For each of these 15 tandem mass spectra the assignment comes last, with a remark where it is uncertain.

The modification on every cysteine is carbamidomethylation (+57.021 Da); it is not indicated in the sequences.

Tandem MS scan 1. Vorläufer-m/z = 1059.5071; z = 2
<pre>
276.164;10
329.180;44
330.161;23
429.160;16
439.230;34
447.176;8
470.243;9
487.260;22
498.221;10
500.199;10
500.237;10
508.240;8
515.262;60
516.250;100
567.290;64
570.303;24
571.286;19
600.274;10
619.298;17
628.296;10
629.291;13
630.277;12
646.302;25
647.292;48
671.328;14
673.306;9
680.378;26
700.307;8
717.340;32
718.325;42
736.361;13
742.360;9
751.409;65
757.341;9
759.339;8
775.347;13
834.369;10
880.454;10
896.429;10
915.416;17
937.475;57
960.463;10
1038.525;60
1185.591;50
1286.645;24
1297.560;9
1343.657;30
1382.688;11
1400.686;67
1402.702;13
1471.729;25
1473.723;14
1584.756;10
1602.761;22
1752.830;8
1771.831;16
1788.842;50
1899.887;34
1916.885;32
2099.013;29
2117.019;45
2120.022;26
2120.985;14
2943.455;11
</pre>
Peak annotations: y2 276.164, b3 329.180, y3 439.230, b4 515.262, y4 567.290, b5-18 628.296, b5 646.302, y5 680.378, b6-17 700.307, b6 717.340, y14^2 736.361, y6 751.409, b7-17 757.341, y7 880.454, b9-17 915.416, y8 937.475, y9 1038.525, y10 1185.591, y11 1286.645, y12 1343.657, y13-18 1382.688, y13 1400.686, y14 1471.729, y15-18 1584.756, y15 1602.761, y16-17 1771.831, y16 1788.842, y17-17 1899.887, y17 1916.885, prec 2117.019
Peptide candidates: {"SLQWMAGGTFTGEALQYTR at M+1": 0.90}
Calculated monoisotopic mass: 2116.0048 Da
Observed mass: 2117.000 Da (M+1 peak)

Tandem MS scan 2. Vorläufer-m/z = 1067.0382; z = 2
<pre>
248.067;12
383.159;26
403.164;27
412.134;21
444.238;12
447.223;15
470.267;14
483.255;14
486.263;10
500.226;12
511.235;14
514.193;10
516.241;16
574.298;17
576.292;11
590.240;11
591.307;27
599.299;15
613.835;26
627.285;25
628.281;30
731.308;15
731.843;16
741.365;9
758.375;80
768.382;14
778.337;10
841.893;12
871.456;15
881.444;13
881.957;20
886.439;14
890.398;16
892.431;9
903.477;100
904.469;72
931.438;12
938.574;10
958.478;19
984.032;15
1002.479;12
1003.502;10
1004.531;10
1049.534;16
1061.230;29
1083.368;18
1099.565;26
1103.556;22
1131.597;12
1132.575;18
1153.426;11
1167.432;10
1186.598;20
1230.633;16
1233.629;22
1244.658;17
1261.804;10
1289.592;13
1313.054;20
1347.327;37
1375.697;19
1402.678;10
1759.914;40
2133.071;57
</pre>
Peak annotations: MPSS internal 403.164, LADF internal 447.223, y11-18^2 613.835, b6-18 627.285, b7 758.375, y16-18^2 871.456, y8-17 886.439, y8 903.477, y10 1131.597, b11 1230.633, y11 1244.658, y12 1375.697, y16 1759.914, prec 2133.071
Peptide candidates: {"LEMPSSLMLEVPALADFNR": 0.90}
Calculated monoisotopic mass: 2132.0646 Da
Protein match: Dystrophin (DMD, P11532)
Position in protein: 2459-2477
Protein's organism: Homo sapiens
Observed mass: 2132.062 Da

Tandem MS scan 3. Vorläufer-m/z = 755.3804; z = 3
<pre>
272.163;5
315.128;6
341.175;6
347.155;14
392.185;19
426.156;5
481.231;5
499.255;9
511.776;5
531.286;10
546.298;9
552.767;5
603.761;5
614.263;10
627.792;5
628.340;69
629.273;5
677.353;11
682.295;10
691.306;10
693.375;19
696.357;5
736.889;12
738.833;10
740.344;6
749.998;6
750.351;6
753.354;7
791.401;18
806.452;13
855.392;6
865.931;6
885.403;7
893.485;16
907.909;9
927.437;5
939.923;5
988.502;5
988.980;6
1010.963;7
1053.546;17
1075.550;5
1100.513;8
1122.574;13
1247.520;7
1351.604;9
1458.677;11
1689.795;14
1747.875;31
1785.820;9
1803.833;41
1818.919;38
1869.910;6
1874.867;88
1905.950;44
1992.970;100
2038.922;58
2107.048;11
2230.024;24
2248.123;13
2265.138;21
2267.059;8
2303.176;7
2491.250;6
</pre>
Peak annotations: b3 272.163, b12-18^2 682.295, b12^2 691.306, b15^2 865.931, b17 1992.970
Peptide candidates: {"TVAHVACNMLHM(ox)LVHYVPR": 0.25, "NLLYLYFGGTLAVCVWKCS": 0.20, "TVAHVACNM(ox)LHMLVHYVPR": 0.10}
Observed mass: 2263.119 Da

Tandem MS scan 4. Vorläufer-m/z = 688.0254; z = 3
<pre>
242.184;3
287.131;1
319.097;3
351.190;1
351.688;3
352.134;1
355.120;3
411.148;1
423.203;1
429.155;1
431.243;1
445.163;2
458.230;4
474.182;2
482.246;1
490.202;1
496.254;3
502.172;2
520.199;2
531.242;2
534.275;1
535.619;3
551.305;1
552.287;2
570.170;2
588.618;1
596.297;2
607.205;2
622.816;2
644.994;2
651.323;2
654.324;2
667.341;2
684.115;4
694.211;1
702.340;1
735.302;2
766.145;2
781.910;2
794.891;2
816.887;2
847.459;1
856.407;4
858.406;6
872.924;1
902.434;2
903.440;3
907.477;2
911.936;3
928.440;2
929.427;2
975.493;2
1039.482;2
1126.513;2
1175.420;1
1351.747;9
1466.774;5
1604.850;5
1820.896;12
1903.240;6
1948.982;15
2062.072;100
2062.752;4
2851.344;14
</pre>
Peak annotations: b2 242.184, y6^2 351.190, GCH internal 355.120, y4 458.230, y10^2 551.305, b5 596.297, b11-18^2 622.816, y16-17^2 902.434, y12 1351.747, y13 1466.774, b14 1604.850, y16 1820.896, y17 1948.982, prec 2062.072
Peptide candidates: {"IKGCHDHLTLSVSRPEGR": 0.90}
Calculated monoisotopic mass: 2061.0538 Da
Protein match: PDZ and LIM domain protein 4 (PDLIM4, P50479)
Position in protein: 69-86
Protein's organism: Homo sapiens
Observed mass: 2061.054 Da

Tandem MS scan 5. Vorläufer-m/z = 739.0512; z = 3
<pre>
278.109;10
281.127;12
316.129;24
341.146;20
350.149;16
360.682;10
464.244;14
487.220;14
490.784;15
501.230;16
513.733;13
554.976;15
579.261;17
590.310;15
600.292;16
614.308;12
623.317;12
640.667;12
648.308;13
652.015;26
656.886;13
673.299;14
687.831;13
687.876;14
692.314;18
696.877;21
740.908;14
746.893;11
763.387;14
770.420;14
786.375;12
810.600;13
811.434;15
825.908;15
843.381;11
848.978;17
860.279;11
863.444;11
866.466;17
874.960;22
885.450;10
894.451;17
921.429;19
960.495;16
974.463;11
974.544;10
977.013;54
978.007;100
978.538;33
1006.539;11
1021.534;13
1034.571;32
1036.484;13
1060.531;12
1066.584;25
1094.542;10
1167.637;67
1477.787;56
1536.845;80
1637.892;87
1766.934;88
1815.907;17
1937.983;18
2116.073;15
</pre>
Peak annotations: PHD internal 350.149, y16-18^2 874.960, y17^2 977.013, y9 1066.584, y10 1167.637, y14 1536.845, y15 1637.892, y16 1766.934, y18 2116.073
Peptide candidates: {"VYWETGAQITSPHDKEILK": 0.90}
Calculated monoisotopic mass: 2214.1321 Da
Protein match: Glucose 1,6-bisphosphate synthase (PGM2L1, Q6PCE3)
Position in protein: 186-204
Protein's organism: Homo sapiens
Observed mass: 2214.132 Da

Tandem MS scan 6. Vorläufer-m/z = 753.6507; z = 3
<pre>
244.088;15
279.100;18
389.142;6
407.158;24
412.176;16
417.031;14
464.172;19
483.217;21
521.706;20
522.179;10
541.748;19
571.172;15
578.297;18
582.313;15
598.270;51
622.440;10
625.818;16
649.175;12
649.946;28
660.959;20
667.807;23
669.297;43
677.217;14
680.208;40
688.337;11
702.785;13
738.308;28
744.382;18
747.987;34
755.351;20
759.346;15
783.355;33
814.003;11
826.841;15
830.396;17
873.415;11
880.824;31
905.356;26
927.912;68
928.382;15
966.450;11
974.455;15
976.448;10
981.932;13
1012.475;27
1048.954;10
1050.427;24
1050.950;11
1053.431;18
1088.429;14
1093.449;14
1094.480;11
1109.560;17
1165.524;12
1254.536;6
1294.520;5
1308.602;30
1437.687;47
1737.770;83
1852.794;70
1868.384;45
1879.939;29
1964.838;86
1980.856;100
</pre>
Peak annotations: b2 279.100, b3-18 389.142, b3 407.158, y7^2 483.217, b4 522.179, y9^2 598.270, y16^3 660.959, b6-17 677.217, prec-17^3 747.987, y12^2 783.355, y16-18^2 981.932, y8 1094.480, b11 1294.520, y10 1308.602, y14 1737.770, y15 1852.794, y16 1980.856
Peptide candidates: {"YDQDGDQELTEHEHQQMR": 0.90}
Calculated monoisotopic mass: 2257.9294 Da
Protein match: Polycystin-2 (PKD2, Q13563)
Position in protein: 762-779
Protein's organism: Homo sapiens
Observed mass: 2257.930 Da

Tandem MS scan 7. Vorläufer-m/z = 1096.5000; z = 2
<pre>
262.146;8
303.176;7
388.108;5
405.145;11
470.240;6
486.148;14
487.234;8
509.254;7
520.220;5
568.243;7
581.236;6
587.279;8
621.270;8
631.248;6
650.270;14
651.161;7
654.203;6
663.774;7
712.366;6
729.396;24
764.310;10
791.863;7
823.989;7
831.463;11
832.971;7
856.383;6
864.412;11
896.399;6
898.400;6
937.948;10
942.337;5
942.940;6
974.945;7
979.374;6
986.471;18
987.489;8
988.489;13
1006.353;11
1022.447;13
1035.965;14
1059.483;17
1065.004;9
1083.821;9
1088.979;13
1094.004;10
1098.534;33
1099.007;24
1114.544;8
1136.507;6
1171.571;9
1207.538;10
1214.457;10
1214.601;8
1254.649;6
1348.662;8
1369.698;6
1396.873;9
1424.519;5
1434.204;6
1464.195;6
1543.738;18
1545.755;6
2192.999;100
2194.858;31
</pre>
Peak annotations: y2 303.176, b4 520.220, b5-18 631.248, y6-17 712.366, y6 729.396, b7-18 856.383, y8 986.471, y18-17^2 1022.447, y10 1114.544, y11 1171.571, y14 1543.738
Peptide candidates: {"MIQM(ox)EPQFGGAPCPETVQR": 0.55, "M(ox)IQMEPQFGGAPCPETVQR": 0.30}
Protein match: Spondin-1 (SPON1, Q9HCB6)
Position in protein: 694-712
Protein's organism: Homo sapiens
Observed mass: 2190.985 Da

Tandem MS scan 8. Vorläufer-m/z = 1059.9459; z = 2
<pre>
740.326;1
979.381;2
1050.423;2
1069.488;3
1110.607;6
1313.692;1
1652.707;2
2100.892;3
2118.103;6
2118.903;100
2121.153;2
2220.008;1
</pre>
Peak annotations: y13^2 740.326, b9 979.381, b10 1050.423, y9 1069.488, prec 2118.903
Peptide candidates: {"(pyro)-QNLEGDHSDAPMETETSFK": 0.60}
Observed mass: 2117.877 Da

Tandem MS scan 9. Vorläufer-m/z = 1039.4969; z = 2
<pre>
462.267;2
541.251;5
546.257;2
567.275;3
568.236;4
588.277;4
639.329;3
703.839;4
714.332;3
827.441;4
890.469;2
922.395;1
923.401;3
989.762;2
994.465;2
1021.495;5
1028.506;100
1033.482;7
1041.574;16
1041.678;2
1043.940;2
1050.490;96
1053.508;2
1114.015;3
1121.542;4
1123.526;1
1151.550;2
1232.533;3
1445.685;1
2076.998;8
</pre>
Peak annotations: none made
Peptide candidates: unassigned
Observed mass: 2076.979 Da

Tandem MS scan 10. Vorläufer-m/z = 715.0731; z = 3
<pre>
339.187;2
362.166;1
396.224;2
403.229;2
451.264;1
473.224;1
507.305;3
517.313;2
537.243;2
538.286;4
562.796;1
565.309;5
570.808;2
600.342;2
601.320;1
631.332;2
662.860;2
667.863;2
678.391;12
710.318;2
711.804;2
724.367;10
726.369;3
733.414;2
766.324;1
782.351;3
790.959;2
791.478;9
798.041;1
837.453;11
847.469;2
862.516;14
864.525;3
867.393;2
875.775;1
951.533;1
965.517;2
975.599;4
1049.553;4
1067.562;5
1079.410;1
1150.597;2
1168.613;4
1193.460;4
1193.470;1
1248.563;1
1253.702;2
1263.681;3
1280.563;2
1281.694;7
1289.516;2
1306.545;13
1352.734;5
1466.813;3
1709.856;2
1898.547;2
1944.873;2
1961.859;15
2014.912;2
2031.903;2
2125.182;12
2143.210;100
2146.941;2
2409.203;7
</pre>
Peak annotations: y8 862.516, y9 975.599, b10-18 1150.597, b10 1168.613, a11 1253.702, b11-18 1263.681, b11 1281.694
Peptide candidates: {"(pyro)-QYVAHIMTLKLVSTSVTIR": 0.60}
Observed mass: 2142.197 Da

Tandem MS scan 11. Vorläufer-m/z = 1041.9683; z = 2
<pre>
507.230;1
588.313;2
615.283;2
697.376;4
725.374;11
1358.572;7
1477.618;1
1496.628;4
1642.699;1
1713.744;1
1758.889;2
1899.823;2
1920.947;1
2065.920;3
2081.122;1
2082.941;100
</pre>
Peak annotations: y4 507.230, b6 588.313, a7 697.376, b7 725.374, y11 1358.572, b13 1477.618, y13 1642.699, y14 1713.744, prec 2082.941
Peptide candidates: {"ALGQAFHPSCFTCVTCAR": 0.90}
Calculated monoisotopic mass: 2081.9234 Da
Protein match: Filamin-binding LIM protein 1 (FBLIM1, Q8WUP2)
Position in protein: 257-274
Protein's organism: Homo sapiens
Observed mass: 2081.922 Da

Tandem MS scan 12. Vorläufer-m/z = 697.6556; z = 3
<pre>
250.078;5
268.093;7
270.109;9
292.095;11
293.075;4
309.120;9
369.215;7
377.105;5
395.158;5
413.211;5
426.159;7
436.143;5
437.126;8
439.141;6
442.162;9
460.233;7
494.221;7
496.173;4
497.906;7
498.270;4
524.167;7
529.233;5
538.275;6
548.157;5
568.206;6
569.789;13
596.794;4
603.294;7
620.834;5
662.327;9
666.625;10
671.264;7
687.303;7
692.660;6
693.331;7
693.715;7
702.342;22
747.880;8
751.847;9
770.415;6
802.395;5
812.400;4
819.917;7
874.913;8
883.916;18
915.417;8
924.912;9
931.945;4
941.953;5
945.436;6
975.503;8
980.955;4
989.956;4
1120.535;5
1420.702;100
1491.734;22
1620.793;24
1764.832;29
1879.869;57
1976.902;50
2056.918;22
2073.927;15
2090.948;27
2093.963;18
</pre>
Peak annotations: PDG internal 270.109, b3-18 309.120, y4 460.233, y10^2 662.327, b7 671.264, y11-17^2 702.342, y9-17 1120.535, y11 1420.702, y12 1491.734, y13 1620.793, y15 1764.832, y16 1879.869, y17 1976.902, prec 2090.948
Peptide candidates: {"NPDGSEAPWCFTLRPGMR": 0.90}
Calculated monoisotopic mass: 2089.9462 Da
Protein match: Hepatocyte growth factor-like protein (MST1, P26927)
Position in protein: 334-351
Protein's organism: Homo sapiens
Observed mass: 2089.945 Da

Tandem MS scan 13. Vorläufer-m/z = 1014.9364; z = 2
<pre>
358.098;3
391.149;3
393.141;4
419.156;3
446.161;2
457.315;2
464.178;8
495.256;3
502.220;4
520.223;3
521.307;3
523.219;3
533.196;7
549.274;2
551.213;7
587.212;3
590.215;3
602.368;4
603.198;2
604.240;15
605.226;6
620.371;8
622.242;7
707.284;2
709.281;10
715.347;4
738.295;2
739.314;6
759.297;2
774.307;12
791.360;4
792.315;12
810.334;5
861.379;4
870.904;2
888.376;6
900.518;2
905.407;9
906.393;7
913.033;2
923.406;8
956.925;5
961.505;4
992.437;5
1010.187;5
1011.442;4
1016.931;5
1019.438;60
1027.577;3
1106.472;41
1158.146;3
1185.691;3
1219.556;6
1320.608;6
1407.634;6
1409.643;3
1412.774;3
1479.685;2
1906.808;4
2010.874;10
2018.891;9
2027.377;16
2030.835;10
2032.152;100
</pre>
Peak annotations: b3 393.141, b4-18 446.161, b4 464.178, y4-18 502.220, y4 520.223, a5 523.219, b5-18 533.196, b5 551.213, b6-18 604.240, b6-17 605.226, b6 622.242, b7 709.281, y6 738.295, b8-18 792.315, b8 810.334, b9-18 905.407, b9-17 906.393, b9 923.406, b10-18 992.437, y9 1019.438, y10 1106.472, y11 1219.556, y12 1320.608, y13 1407.634
Peptide candidates: {"DYNASASTISPPSSMEEDK": 0.99}
Calculated monoisotopic mass: 2027.8630 Da
Protein match: Microtubule-associated protein 1B (MAP1B, P46821)
Position in protein: 1199-1217
Protein's organism: Homo sapiens
Observed mass: 2027.858 Da

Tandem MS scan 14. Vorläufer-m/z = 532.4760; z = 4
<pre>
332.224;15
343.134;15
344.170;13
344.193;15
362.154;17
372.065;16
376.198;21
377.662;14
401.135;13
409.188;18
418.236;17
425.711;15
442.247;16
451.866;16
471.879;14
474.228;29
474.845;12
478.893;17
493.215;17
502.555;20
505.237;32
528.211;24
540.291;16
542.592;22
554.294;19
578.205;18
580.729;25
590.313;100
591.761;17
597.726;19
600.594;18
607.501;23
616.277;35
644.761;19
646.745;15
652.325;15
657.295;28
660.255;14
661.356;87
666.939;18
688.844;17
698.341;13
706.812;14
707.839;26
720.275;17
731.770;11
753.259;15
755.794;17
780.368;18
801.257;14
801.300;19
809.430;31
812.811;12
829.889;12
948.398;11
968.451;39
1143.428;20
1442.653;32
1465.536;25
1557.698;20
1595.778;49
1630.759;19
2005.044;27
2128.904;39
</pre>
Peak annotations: prec-17^4 528.211, b11^2 644.761, b6 657.295, b15^2 948.398
Peptide candidates: {"NDRAEACEREGFCWNGR": 0.60}
Observed mass: 2125.875 Da

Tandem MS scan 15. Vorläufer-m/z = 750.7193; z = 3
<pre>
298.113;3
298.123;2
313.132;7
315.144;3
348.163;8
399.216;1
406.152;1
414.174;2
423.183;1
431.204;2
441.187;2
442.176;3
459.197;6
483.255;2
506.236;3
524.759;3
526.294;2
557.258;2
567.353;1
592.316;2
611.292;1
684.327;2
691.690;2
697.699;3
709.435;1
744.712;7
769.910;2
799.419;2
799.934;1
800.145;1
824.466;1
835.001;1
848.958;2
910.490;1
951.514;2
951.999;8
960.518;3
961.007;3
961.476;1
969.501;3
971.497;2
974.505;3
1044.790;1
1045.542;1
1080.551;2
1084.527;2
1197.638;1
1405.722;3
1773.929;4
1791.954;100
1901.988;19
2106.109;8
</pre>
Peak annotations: b3-18 313.132, WQ internal 315.144, a4 431.204, b4-18 441.187, b4-17 442.176, b4 459.197, y4 526.294, prec-18^3 744.712, y13^2 769.910, y17-18^2 951.514, y17-17^2 951.999, y17^2 960.518, y8 969.501, y9 1084.527, y16-18 1773.929, y16 1791.954, y17-18 1901.988, y18 2106.109
Peptide candidates: {"GSWQPVGDLLIDSLQDHLEK": 0.90}
Calculated monoisotopic mass: 2249.1328 Da
Protein match: Dystrophin (DMD, P11532)
Position in protein: 2958-2977
Protein's organism: Homo sapiens
Observed mass: 2249.136 Da

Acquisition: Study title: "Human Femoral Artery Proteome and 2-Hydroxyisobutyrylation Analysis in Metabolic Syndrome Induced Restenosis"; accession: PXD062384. Source organism: Homo sapiens. Peptides were produced with trypsin as the protease. Instrument = timsTOF Pro. Where isotope peaks gave a fragment's charge, it was converted to its singly charged m/z.